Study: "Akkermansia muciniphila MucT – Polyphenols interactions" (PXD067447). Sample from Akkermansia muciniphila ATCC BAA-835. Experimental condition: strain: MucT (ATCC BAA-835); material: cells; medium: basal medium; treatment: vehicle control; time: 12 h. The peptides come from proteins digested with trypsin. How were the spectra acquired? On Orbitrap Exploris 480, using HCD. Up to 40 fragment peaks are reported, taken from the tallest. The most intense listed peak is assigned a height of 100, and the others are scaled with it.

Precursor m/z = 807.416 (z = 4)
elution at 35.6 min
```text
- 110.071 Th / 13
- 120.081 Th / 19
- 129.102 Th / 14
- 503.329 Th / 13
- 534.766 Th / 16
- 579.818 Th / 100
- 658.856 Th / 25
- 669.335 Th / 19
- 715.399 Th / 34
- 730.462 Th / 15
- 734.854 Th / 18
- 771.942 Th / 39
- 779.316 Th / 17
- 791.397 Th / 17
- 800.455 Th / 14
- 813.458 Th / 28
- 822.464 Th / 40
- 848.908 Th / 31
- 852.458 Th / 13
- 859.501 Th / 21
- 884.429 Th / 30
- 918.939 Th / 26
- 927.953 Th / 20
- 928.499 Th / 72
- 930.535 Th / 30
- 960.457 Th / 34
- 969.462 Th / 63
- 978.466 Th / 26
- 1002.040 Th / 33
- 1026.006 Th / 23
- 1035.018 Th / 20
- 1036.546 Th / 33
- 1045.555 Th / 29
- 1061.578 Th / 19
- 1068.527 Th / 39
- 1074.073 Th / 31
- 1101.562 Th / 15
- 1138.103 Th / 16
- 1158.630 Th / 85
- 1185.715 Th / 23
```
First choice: VERGEAPLFNSHMLDASTLPMAENLKLSR
Reliability: almost certain
Intensity explained: 53% | Protein: Fructose-bisphosphate aldolase (Amuc_0721, B2UQ23) | Residues: 117-145
Fragment annotation: y4 = 503.329 | y6 = 730.462 | y7 = 859.501 | y8 = 930.535 | y9 = 1061.578 | y10 = 1158.630 | y10^2+ = 579.818 | b8 = 852.458 | b12^2+ = 669.335 | b13^2+ = 734.854 | b14^2+ = 791.397 | b15^2+ = 848.908 | b16^2+ = 884.429 | b17^2+ = 927.953 | b18^2+ = 978.466 | b19^2+ = 1035.018 | b17-H2O^2+ = 918.939 | b18-H2O^2+ = 969.462 | b19-H2O^2+ = 1026.006 | immonium H = 110.071 | immonium F = 120.081